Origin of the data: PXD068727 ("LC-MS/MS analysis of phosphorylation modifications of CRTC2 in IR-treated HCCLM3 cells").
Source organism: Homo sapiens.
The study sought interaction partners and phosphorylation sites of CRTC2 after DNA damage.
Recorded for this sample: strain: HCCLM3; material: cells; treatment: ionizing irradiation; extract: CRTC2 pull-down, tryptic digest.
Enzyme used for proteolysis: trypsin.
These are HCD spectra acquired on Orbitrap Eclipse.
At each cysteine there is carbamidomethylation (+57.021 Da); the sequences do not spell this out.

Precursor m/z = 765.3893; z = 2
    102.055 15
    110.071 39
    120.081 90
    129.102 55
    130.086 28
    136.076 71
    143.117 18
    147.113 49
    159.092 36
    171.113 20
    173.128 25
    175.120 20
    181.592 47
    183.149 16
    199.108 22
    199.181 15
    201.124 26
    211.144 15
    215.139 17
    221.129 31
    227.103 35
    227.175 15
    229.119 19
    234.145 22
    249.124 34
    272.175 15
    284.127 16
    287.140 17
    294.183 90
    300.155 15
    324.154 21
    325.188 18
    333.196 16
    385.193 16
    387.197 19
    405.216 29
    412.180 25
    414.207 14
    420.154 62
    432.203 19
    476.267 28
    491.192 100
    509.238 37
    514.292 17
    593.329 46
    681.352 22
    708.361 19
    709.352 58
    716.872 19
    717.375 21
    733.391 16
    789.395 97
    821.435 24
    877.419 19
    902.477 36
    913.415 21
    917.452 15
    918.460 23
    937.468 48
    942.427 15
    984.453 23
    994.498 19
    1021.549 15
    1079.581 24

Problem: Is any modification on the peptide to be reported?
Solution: None.

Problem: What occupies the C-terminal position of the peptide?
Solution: Lysine (K)

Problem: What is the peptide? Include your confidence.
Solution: PPEGQTVLDGLEFK
Estimated confidence: 90%

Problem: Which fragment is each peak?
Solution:
294.183 y2
120.081 imm(F)
709.352 b7
129.102 y1-H2O
147.113 y1
937.468 b9
593.329 y5
509.238 b5
405.216 y3-H2O
130.086 y1-NH3
821.435 y7
717.375 y13²⁺+i
324.154 b3
994.498 b10
708.361 y6
716.872 y13²⁺
284.127 internal PEG
1021.549 y9
300.155 internal GLE
102.055 imm(E)

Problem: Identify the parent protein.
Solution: Structural maintenance of chromosomes protein 2 (SMC2, O95347), residues 1058 to 1071.

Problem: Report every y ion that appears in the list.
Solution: y1, y2, y5, y6, y7, y9 and y13.

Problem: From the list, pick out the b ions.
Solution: b3, b5, b7, b9 and b10.

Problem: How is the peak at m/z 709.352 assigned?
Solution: The signal at m/z 709.352 is annotated b7: the first 7 residues (PPEGQTV), charge 1+.